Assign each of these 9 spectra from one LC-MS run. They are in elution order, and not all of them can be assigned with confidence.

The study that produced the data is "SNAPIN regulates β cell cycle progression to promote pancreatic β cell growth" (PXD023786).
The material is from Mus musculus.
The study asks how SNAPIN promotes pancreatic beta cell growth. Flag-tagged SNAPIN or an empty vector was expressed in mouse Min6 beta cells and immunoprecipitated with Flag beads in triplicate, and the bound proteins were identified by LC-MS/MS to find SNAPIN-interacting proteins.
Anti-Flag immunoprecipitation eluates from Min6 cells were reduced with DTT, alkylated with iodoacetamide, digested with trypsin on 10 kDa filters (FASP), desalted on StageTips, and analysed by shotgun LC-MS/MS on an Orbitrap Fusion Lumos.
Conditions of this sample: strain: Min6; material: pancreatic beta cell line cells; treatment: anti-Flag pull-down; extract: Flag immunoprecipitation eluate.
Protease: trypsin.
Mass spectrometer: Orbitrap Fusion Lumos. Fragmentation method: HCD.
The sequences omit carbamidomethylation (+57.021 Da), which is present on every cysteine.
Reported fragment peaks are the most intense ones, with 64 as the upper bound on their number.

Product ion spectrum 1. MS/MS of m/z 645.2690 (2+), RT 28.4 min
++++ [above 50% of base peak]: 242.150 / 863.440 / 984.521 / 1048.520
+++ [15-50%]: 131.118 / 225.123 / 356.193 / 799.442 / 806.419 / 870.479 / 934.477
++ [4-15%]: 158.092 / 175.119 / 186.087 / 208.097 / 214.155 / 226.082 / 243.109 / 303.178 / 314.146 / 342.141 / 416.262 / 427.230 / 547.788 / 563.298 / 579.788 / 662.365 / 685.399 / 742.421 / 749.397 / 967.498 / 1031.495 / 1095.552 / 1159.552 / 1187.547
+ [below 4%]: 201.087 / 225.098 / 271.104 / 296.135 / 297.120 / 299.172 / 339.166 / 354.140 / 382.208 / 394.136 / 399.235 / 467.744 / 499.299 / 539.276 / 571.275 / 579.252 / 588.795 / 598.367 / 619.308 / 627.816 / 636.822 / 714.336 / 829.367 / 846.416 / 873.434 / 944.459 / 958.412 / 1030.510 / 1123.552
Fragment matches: none made
Candidates: unknown

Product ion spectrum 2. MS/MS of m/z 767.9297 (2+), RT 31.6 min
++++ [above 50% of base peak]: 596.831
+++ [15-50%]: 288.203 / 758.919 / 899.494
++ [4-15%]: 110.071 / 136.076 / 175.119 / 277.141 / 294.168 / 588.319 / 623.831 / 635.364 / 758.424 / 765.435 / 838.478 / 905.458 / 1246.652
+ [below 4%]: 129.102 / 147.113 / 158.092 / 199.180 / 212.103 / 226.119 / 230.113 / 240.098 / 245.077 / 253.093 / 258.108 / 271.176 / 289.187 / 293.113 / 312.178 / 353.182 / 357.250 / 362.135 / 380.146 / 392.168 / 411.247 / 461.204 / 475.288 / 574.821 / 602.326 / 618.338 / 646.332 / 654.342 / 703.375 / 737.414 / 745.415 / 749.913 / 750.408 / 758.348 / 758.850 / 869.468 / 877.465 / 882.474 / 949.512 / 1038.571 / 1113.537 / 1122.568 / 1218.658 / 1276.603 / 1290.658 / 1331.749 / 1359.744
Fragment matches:
175.119  y(1) +R
288.203  y(2) +I
602.326  y(5) +QGE
703.375  y(6) +T
899.494  y(8) +PV
596.831  y(10) 2+ +HR
654.342  y(11) 2+ +D
635.364  b(5)
1246.652  b(11)
623.831  b(11) 2+
1359.744  b(12) +I
158.092  y(1)-NH3
271.176  y(2)-NH3
882.474  y(8)-NH3
1038.571  y(9)-NH3
588.319  y(10)-NH3 2+
1290.658  y(11)-NH3
618.338  b(5)-NH3
199.180  a(2)
1218.658  a(11)
1331.749  a(12)
758.424  precursor-H2O 2+
758.919  precursor-NH3 2+
212.103  int TQ-H2O
230.113  int TQ
253.093  int DH
294.168  int HR
110.071  immonium H
Candidates:
1. LLDHRPVTQGEIR via the M+1 peak (confident)
Chemical formula: C66H112N22O20; Calculated mass: 1532.8423 Da; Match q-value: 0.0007; Protein match: Biogenesis of lysosome-related organelles complex 1 subunit 5 (Bloc1s5, Q8R015); Organism: Mus musculus

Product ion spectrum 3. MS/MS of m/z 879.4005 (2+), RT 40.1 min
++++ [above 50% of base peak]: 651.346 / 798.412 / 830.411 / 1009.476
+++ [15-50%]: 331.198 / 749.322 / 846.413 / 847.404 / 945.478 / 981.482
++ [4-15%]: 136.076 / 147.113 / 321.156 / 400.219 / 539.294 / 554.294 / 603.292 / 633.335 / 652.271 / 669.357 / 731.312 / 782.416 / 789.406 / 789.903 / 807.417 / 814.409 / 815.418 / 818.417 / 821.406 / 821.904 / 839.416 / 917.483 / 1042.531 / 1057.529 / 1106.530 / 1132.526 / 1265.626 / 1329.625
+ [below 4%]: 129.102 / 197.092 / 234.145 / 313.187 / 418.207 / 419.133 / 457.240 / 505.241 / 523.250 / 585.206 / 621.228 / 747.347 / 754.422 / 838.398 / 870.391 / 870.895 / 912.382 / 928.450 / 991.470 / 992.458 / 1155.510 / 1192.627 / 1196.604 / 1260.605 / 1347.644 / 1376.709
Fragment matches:
147.113  y(1) +K
234.145  y(2) +S
331.198  y(3) +P
652.271  y(6) +PGS(+79.97)
749.322  y(7) +P
912.382  y(8) +Y
1155.510  y(11) +SGV
603.292  b(5)
747.347  b(7) +SG
846.413  b(8) +V
1009.476  b(9) +Y
505.241  b(9) 2+
1106.530  b(10) +P
1260.605  b(12) +PG
129.102  y(1)-H2O
313.187  y(3)-H2O
400.219  y(4)-H3PO4
457.240  y(5)-H3PO4
554.294  y(6)-H3PO4
651.346  y(7)-H3PO4
731.312  y(7)-H2O
814.409  y(8)-H3PO4
1057.529  y(11)-H3PO4
539.294  b(5)-CH4SO
782.416  b(8)-CH4SO
945.478  b(9)-CH4SO
991.470  b(9)-H2O
992.458  b(9)-NH3
1042.531  b(10)-CH4SO
1196.604  b(12)-CH4SO
1329.625  b(13)-H3PO4
818.417  a(8)
981.482  a(9)
830.411  precursor-H3PO4 2+
847.404  precursor-CH4SO 2+
870.391  precursor-H2O 2+
419.133  int PPGS(+79.97)
136.076  immonium Y
815.418  y(8)-H3PO4 iso1
870.895  precursor-H2O 2+ iso1
Candidates:
1. RAM(+15.99)LDSGVYPPGS(+79.97)PSK (confident)
Chemical formula: C72H117N20O27PS; Calculated mass: 1756.7855 Da; Precursor error: +0.5 ppm; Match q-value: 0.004; Protein match: SNARE-associated protein Snapin (Snapin, Q9Z266); Organism: Mus musculus

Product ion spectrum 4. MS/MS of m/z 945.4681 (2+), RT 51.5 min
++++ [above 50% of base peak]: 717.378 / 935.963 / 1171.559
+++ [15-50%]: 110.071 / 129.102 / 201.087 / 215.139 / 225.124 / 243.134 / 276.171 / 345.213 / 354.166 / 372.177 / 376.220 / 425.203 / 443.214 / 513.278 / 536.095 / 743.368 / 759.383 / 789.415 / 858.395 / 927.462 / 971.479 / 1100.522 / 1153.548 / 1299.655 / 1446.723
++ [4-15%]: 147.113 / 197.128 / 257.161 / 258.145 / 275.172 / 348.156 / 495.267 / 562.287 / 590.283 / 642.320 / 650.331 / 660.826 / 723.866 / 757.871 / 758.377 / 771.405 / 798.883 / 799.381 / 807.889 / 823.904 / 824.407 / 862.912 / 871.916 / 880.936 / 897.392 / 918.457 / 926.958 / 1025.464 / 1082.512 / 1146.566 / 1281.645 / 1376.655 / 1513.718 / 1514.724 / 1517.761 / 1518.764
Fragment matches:
147.113  y(1) +K
275.172  y(2) +Q
376.220  y(3) +T
513.278  y(4) +H
642.320  y(5) +E
743.368  y(6) +T
858.395  y(7) +D
971.479  y(8) +L
1100.522  y(9) +E
1171.559  y(10) +A
1299.655  y(11) +K
650.331  y(11) 2+
1446.723  y(12) +F
723.866  y(12) 2+
1517.761  y(13) +A
759.383  y(13) 2+
823.904  y(14) 2+ +E
243.134  b(2) +EL
372.177  b(3) +E
443.214  b(4) +A
590.283  b(5) +F
789.415  b(7) +KA
918.457  b(8) +E
1146.566  b(10) +LD
1376.655  b(12) +TE
1513.718  b(13) +H
807.889  b(14) 2+ +T
871.916  b(15) 2+ +Q
129.102  y(1)-H2O
257.161  y(2)-H2O
258.145  y(2)-NH3
495.267  y(4)-H2O
1082.512  y(9)-H2O
1153.548  y(10)-H2O
1281.645  y(11)-H2O
225.124  b(2)-H2O
354.166  b(3)-H2O
425.203  b(4)-H2O
771.405  b(7)-H2O
798.883  b(14)-H2O 2+
862.912  b(15)-H2O 2+
215.139  a(2)
562.287  a(5)
935.963  precursor-H2O 2+
201.087  int EA
276.171  int FK
348.156  int EAF
110.071  immonium H
799.381  b(14)-H2O 2+ iso1
824.407  y(14) 2+ iso1
1514.724  b(13) iso1
1518.764  y(13) iso1
Candidates:
1. ELEAFKAELDTEHTQK via the M+1 peak (confident)
Chemical formula: C82H129N21O30; Calculated mass: 1887.9214 Da; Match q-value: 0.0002; Protein match: Dysbindin (Dtnbp1, Q91WZ8); Organism: Mus musculus

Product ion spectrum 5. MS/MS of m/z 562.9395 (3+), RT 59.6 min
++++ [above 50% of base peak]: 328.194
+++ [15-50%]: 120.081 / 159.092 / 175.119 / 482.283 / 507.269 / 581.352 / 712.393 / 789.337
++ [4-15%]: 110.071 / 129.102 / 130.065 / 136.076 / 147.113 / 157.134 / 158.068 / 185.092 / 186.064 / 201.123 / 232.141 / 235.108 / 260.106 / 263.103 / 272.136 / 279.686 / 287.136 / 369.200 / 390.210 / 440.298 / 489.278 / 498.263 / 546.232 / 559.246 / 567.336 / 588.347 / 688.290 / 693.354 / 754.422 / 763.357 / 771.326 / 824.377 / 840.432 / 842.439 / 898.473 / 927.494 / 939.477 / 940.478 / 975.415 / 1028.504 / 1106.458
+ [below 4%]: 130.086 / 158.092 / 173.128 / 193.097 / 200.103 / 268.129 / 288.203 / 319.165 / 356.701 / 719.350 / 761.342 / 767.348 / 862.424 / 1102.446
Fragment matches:
175.119  y(1) +R
232.141  y(2) +G
369.200  y(3) +H
482.283  y(4) +I
581.352  y(5) +V
712.393  y(6) +M
356.701  y(6) 2+
898.473  y(7) +W
272.136  b(2) +RN(+0.98)
559.246  b(5) +SAE
688.290  b(6) +E
789.337  b(7) +T
975.415  b(8) +W
1106.458  b(9) +M
158.092  y(1)-NH3
771.326  b(7)-H2O
761.342  a(7)
110.071  immonium H
159.092  immonium W
Candidates:
1. RN(+0.98)SAEETWMVIHGR (fairly confident)
Chemical formula: C71H111N23O23S; Calculated mass: 1685.7944 Da; Precursor error: +1.4 ppm; Protein match: Cytochrome b5 type B (Cyb5b, Q9CQX2); Organism: Mus musculus

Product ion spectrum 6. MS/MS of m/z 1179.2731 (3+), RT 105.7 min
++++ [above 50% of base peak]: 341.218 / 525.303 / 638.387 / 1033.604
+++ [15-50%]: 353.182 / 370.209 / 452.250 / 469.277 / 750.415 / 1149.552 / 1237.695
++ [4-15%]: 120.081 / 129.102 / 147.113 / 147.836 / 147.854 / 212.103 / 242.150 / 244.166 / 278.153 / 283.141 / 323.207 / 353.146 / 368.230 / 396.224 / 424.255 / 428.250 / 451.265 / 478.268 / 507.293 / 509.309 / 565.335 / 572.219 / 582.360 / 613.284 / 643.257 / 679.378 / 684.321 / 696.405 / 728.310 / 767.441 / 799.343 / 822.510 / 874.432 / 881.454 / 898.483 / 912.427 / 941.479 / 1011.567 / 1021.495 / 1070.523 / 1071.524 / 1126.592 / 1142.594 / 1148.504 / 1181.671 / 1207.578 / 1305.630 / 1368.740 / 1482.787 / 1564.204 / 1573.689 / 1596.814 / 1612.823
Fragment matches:
147.113  y(1) +K
244.166  y(2) +P
341.218  y(3) +P
428.250  y(4) +S
525.303  y(5) +P
638.387  y(6) +L
822.510  y(8) +AI
1033.604  y(10) +PN
1237.695  y(12) +GF
1368.740  y(13) +M
1482.787  y(14) +N
1596.814  y(15) +N
242.150  b(2) +QL
370.209  b(3) +Q
469.277  b(4) +V
582.360  b(5) +I
696.405  b(6) +N
767.441  b(7) +A
898.483  b(8) +M
1011.567  b(9) +I
1126.592  b(10) +D
129.102  y(1)-H2O
323.207  y(3)-H2O
507.293  y(5)-H2O
353.182  b(3)-NH3
451.265  b(4)-H2O
452.250  b(4)-NH3
565.335  b(5)-NH3
679.378  b(6)-NH3
750.415  b(7)-NH3
881.454  b(8)-NH3
212.103  int PN
283.141  int PNA
396.224  int PNAI
509.309  int PNAIL
120.081  immonium F
Candidates:
1. QLQVINAMIDP(+15.99)DGTLEALNNMGFPNAILPSPPK via the M+1 peak (tentative)
2. QLQVINAMIDPDGTLEALNNM(+15.99)GFPNAILPSPPK via the M+1 peak (tentative)
Too few site-determining ions to place the modification firmly.
Protein match: Centrosomal protein of 170 kDa (Cep170, Q6A065); Organism: Mus musculus

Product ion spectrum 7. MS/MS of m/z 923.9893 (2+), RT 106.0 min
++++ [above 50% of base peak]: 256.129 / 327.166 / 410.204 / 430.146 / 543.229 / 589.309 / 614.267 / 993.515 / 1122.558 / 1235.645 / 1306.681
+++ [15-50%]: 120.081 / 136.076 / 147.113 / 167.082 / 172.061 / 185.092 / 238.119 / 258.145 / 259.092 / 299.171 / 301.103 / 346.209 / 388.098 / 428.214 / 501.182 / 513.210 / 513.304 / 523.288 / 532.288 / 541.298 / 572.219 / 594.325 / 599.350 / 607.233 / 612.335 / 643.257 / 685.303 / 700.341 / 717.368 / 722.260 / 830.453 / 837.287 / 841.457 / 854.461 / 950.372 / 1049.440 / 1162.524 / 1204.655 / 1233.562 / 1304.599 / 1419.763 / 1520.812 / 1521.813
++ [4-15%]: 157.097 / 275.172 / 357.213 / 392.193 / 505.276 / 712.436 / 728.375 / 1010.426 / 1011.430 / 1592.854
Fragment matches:
147.113  y(1) +K
275.172  y(2) +Q
346.209  y(3) +A
532.288  y(4) +W
589.309  y(5) +G
717.368  y(6) +Q
830.453  y(7) +L
993.515  y(8) +Y
1122.558  y(9) +E
1235.645  y(10) +L
1306.681  y(11) +A
1419.763  y(12) +L
1520.812  y(13) +T
185.092  b(2) +PS
256.129  b(3) +A
327.166  b(4) +A
428.214  b(5) +T
541.298  b(6) +L
612.335  b(7) +A
854.461  b(9) +LE
258.145  y(2)-NH3
700.341  y(6)-NH3
167.082  b(2)-H2O
238.119  b(3)-H2O
410.204  b(5)-H2O
523.288  b(6)-H2O
594.325  b(7)-H2O
157.097  a(2)
299.171  a(4)
513.304  a(6)
357.213  int AATL
136.076  immonium Y
1521.813  y(13) iso1
Candidates:
1. PSAATLALEYLQGWAQK (confident)
Chemical formula: C85H131N21O25; Calculated mass: 1845.9625 Da; Precursor error: +0.8 ppm; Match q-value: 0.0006; Protein match: Cholesin (Chlsn, Q9CXL3); Organism: Mus musculus

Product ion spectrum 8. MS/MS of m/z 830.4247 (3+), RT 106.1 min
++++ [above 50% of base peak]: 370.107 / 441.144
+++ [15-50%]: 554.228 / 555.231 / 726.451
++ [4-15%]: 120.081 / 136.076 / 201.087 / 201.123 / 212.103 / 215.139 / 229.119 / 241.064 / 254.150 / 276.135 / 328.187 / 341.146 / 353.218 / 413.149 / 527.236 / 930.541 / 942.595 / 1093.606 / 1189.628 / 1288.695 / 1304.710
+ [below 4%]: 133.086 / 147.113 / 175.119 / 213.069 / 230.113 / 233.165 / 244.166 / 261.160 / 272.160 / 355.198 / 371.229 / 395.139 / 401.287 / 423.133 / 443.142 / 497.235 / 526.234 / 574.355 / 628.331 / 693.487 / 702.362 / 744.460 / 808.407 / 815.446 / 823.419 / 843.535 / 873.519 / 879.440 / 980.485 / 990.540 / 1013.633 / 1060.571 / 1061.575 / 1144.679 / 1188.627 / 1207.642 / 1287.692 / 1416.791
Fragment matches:
175.119  y(1) +R
401.287  y(3) +LL
726.451  y(6) +PLD
873.519  y(7) +F
930.541  y(8) +G
1093.606  y(9) +Y
1207.642  y(10) +N
1304.710  y(11) +P
229.119  b(2) +DL
328.187  b(3) +V
628.331  b(6) +AQT
1189.628  y(10)-H2O
201.123  a(2)
341.146  int QPD
120.081  immonium F
136.076  immonium Y
Candidates:
1. DLVAQTSQPDQPNYGFPLDLLR via the M+2 peak (fairly confident)
Chemical formula: C111H171N29O36; Calculated mass: 2486.2442 Da; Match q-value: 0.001; Protein match: Protein FAM91A1 (Fam91a1, Q3UVG3); Organism: Mus musculus

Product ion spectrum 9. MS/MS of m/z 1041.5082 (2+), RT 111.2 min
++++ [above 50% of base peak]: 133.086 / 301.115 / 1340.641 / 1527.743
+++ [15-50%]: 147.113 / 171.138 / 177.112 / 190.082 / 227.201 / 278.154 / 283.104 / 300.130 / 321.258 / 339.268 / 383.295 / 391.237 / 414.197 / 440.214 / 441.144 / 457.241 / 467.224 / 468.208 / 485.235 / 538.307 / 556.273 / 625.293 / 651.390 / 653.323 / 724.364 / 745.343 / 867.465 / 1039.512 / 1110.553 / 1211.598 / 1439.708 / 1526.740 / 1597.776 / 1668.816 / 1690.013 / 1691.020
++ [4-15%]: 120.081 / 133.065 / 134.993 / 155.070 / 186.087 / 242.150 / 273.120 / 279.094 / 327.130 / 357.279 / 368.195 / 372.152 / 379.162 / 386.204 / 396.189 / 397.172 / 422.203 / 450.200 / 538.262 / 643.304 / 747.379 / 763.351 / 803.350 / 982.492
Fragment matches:
147.113  y(1) +K
278.154  y(2) +M
391.237  y(3) +L
538.307  y(4) +F
651.390  y(5) +L
867.465  y(7) +SE
982.492  y(8) +D
1039.512  y(9) +G
1110.553  y(10) +A
1211.598  y(11) +T
1340.641  y(12) +E
1439.708  y(13) +V
1526.740  y(14) +S
1597.776  y(15) +A
1668.816  y(16) +A
301.115  b(3) +N(+0.98)GQ
414.197  b(4) +L
485.235  b(5) +A
556.273  b(6) +A
643.304  b(7) +S
283.104  b(3)-H2O
396.189  b(4)-H2O
397.172  b(4)-NH3
467.224  b(5)-H2O
468.208  b(5)-NH3
538.262  b(6)-H2O
625.293  b(7)-H2O
724.364  b(8)-H2O
273.120  a(3)
386.204  a(4)
457.241  a(5)
186.087  int GQ
242.150  int QL
120.081  immonium F
1527.743  y(14) iso1
Candidates:
1. N(+0.98)GQLAASVETAGDSELFLMK (confident)
Chemical formula: C89H144N22O33S; Calculated mass: 2080.9987 Da; Precursor error: +1.5 ppm; Protein match: Fascin (Fscn1, Q61553); Organism: Mus musculus